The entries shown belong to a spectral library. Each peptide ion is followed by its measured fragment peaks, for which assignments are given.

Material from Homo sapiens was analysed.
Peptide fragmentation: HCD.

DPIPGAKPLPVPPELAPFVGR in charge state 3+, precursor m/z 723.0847
[110.0727,4]
[120.0819,29] imm F
[126.0563,4]
[129.1033,17]
[155.0828,8] internal PG
[169.1353,4] internal PV-CO
[175.1207,8] y1
[183.1505,10] internal PI-CO
[185.0933,12] a2
[191.1193,11]
[195.1146,5] internal PP
[196.0620,11]
[197.1302,4] internal PV
[199.1093,10] internal PE-CO
[211.1453,6] internal PI
[213.0886,21] b2
[215.1405,4]
[217.1353,4]
[226.1202,14] internal PGA
[227.1043,17] internal PE
[232.1423,4] y2
[245.1269,14]
[246.1579,10]
[266.1526,3]
[308.1620,7] b3-H2O
[324.1585,7] internal PPE
[326.1736,20] b3
[331.2100,5] y3
[340.1888,12] internal PEL
[354.2170,15] internal PGAK
[379.7330,4]
[383.2306,3]
[401.2181,7] internal PFVG
[409.2514,3]
[411.2265,6] internal PELA
[437.2444,6] internal PPEL
[451.2696,5] internal PGAKP
[470.2400,17]
[493.2812,17] y9^2
[508.2799,7] internal PPELA
[535.3640,4]
[541.8074,100] y10^2
[550.3418,9]
[558.3092,4] y5-NH3
[564.3539,13] internal PIPGAK
[575.3344,56] y5
[646.3709,26] y6
[661.4053,12]
[732.4838,6]
[759.4570,33] y7
[760.4733,51]
[826.4882,6]
[857.5320,8]
[888.4990,17] y8
[915.5446,4]
[921.5416,10] y18^2
[985.5542,46] y9
[1082.6045,27] y10
[1085.6344,6] b11
[1278.7421,8]
[1279.7373,9]
[1488.8673,11] y14
[1489.8690,12] y14 M+1
[1490.8527,6]
Conf.: 0.99

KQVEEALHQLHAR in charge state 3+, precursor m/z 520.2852
[110.0711,40] imm H
[129.1019,62]
[149.0443,11]
[167.0548,23]
[168.0554,7]
[175.1182,19] y1
[183.1121,8]
[200.1386,10]
[207.1119,10]
[239.0946,9]
[239.1491,14] b2-H2O
[240.1329,16] b2-NH3
[246.1542,11] y2
[257.1592,9] b2
[281.0506,10]
[282.0508,11]
[299.0605,93]
[300.0609,100]
[301.0582,13]
[303.6759,6]
[330.1278,7] internal EEA
[344.9743,12]
[345.9760,19]
[359.0269,10]
[360.0279,20]
[381.2103,44] y6^2
[383.2139,29] y3
[415.0348,12]
[416.0350,34]
[429.1979,7] internal VEEA
[437.7516,7] y7^2
[464.9547,20]
[468.2557,9]
[473.2705,18] y8^2
[476.7605,7]
[496.2964,52] y4
[508.6047,10]
[508.9352,13]
[514.6093,67] prec-NH3^3
[532.2786,11] b9^2
[537.7917,16] y9^2
[549.2941,8]
[593.3076,14] y10-H2O^2
[602.3121,23] y10^2
[607.3301,11] y5-NH3
[624.3546,77] y5
[643.3297,9] y11-NH3^2
[651.8463,84] y11^2
[652.8403,9]
[668.3248,6] b6-NH3
[677.3544,10]
[685.3483,10] b6
[686.8625,7]
[706.8713,26] y12-H2O^2
[707.3637,56] y12-NH3^2
[715.8757,33] y12^2
[761.4137,56] y6
[798.4333,21] b7
[805.4131,8]
[874.4974,20] y7
[935.4875,8] b8
[945.5308,12] y8
[1074.5720,11] y9
[1203.6177,14] y10
Conf.: 0.99

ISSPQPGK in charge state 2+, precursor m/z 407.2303
[129.1040,2] y1-H2O
[147.1149,2] y1
[147.4179,2]
[149.0251,6]
[161.2487,2]
[173.1307,26] a2
[183.1155,7] b2-H2O
[191.0251,4]
[201.1265,19] b2
[204.1363,8] y2
[226.1221,14] internal PQ
[232.0083,3]
[245.0730,6]
[263.0840,4]
[269.1755,8]
[270.1470,4] b3-H2O
[295.1443,6]
[298.1658,8] y6-H2O^2
[301.0637,13]
[301.1557,5]
[301.1907,100] y3
[412.2244,4] y4-NH3
[450.9947,8]
[526.3057,28] y5
[602.8179,4]
[613.3399,48] y6
[674.2905,3]
[682.3713,4]
[700.3707,73] y7
Conf.: 0.99

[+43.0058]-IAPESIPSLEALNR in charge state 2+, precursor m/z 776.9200
[110.0710,4]
[115.0868,3]
[120.0807,11]
[129.1024,21] a1
[130.0650,2]
[130.0862,3]
[136.0756,2]
[143.1175,4]
[147.1124,3]
[157.0974,17] b1
[159.0765,4]
[166.0860,2]
[169.0977,2]
[169.1331,11]
[175.1187,9] y1
[197.1285,18]
[199.1074,14]
[207.9172,2]
[213.1604,3]
[227.1025,29]
[228.1340,4] b2
[230.0808,2]
[242.1488,3]
[243.9460,2]
[245.0898,2]
[267.1335,13]
[296.1241,42] internal PES-H2O
[298.1418,3] internal APE
[298.1764,11] internal SIP
[313.1868,4]
[314.1334,29] internal PES
[367.1615,8]
[381.2129,9]
[399.2251,9]
[402.2433,2] y3
[409.2094,18]
[427.2187,8] internal PESI
[463.2547,4]
[470.2606,3]
[473.2827,11] y4
[599.3652,4]
[602.3254,3] y5
[643.3048,2]
[662.3273,14]
[802.4350,4] y7
[882.4899,5]
[899.4947,100] y8
[953.5751,4]
[981.5716,4]
[1012.5903,3]
[1099.6107,13] y10
[1296.7233,3]
[1313.2285,2]
[1325.7013,11] y12
Conf.: 0.99

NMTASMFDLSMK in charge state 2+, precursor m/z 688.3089
[110.0715,6]
[120.0815,14] imm F
[125.0708,7]
[129.1027,12] y1-H2O
[130.0868,9] y1-NH3
[136.0760,8]
[141.1036,4]
[145.0975,6]
[146.3585,5]
[147.1132,25] y1
[153.0661,7]
[159.0770,5] internal AS
[159.0916,5]
[170.0929,80]
[173.0751,5]
[209.4027,5]
[218.0969,50] a2
[219.0816,5] internal SM
[226.1182,6]
[229.0647,9] b2-NH3
[230.5432,5]
[241.4272,5]
[244.1659,8]
[246.0916,65] b2
[256.0011,5]
[274.8942,5]
[278.1530,11] y2
[284.0100,33]
[297.0320,6]
[313.0236,9]
[315.0395,47]
[329.1289,33] b3-H2O
[347.1417,8] b3
[365.1873,31] y3
[400.1654,9] b4-H2O
[471.9865,10]
[478.2695,30] y4
[496.9921,11]
[593.3044,10] y5
[630.8397,11]
[740.3679,11] y6
[761.8610,7]
[871.4061,15] y7
[958.4410,66] y8
[1011.4483,9]
[1029.4829,62] y9
[1130.5278,100] y10
Conf.: 0.99

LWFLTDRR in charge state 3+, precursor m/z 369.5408
[103.0539,1]
[104.0530,4]
[112.0871,4] imm R-NH3
[113.1074,3]
[120.0807,31] imm F
[130.0648,5]
[132.0805,9]
[136.0754,1]
[137.1159,1]
[141.1019,34]
[149.0446,5]
[155.1267,2]
[159.0912,21] imm W
[166.1132,18] y2^2
[167.0548,7]
[170.0597,7]
[175.1185,16] y1
[187.0863,9]
[187.1060,2]
[233.1635,11] internal FL-CO
[234.1273,3]
[261.1599,3] internal FL
[267.0004,1]
[268.2098,1]
[268.9778,5]
[272.1753,12] a2
[274.1504,1] y4^2
[285.0087,61]
[289.1320,6]
[299.0600,9]
[300.1696,5] b2
[303.0189,3]
[306.1589,10] internal WF-CO
[313.2068,3] y2-H2O
[314.1933,3] y2-NH3
[317.1266,1]
[330.6922,6] y5^2
[331.2226,12] y2
[332.2194,3]
[334.1537,3] internal WF
[355.0689,100]
[371.6344,2]
[373.0786,4]
[404.2258,67] y6^2
[477.2357,1] internal FLTD
[480.2413,3]
[487.2578,1]
[488.7515,4] y7-NH3^2
[491.2793,3]
[497.2656,44] y7^2
[529.2808,3] y4-H2O
[530.2672,10] y4-NH3
[547.2933,3] y4
[600.3387,2]
[642.3657,1] y5-H2O
[643.3512,6]
[651.3437,5]
[660.3713,3] y5
[731.8659,1]
[790.4212,1] y6-NH3
[811.4066,3]
[813.9195,3]
[815.4214,4]
[837.4177,3]
Conf.: 0.99